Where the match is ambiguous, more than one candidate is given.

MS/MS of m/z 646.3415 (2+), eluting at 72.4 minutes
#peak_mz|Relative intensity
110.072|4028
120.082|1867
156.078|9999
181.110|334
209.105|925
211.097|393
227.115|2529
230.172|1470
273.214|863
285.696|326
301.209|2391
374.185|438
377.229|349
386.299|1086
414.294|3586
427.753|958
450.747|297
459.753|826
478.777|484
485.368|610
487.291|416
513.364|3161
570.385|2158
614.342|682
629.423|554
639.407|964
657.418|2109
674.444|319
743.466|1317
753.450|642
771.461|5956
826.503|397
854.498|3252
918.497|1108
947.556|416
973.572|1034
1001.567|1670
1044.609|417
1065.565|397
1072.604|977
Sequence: [TMT6plex]-AIVGSNM[Oxidation]FAH
Assignment confidence: 99%
Modifications: a TMT 6/10/11-plex tag on the N-terminus and oxidation on M7; Elemental formula: C54[13C]4H91N14[15N]O16S; Calculated monoisotopic mass: 1290.6593 Da; Error: +7.0 ppm; Matched intensity: 89%; Cleavages seen: 9 of 9; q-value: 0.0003; Source protein: Homocitrate synthase (Dhaf_1522, B8FP49); Protein positions: 276-285; Neutral mass: 1290.668 Da; Specificity: one end was not made by the enzyme; Order taken from the database: none
Annotated peaks: {"y1": 156.078, "b6": 771.461, "imm(H)": 110.072, "b2": 414.294, "b7-64": 854.498, "b3": 513.364, "y2": 227.115, "b1": 301.209, "b4": 570.385, "b5": 657.418, "imm(F)": 120.082, "b8-64": 1001.567, "whole tag": 230.172, "a6": 743.466, "b7": 918.497, "a2": 386.299, "b9-64": 1072.604, "b5-18": 639.407, "y2-18": 209.105, "a1": 273.214, "precursor-64(2+)": 614.342, "b6-18": 753.450, "a3": 485.368, "a5": 629.423, "y3": 374.185, "b8": 1065.565}

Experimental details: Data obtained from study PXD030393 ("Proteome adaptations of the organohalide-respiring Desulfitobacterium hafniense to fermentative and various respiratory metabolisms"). The specimen is from Desulfitobacterium hafniense DCB-2. The sample: strain: DCB-2; material: cells; extract: OFF-Gel peptide fraction; fraction: 10. Digestion was done with trypsin. Note that the data were acquired on Orbitrap Fusion Lumos with HCD fragmentation.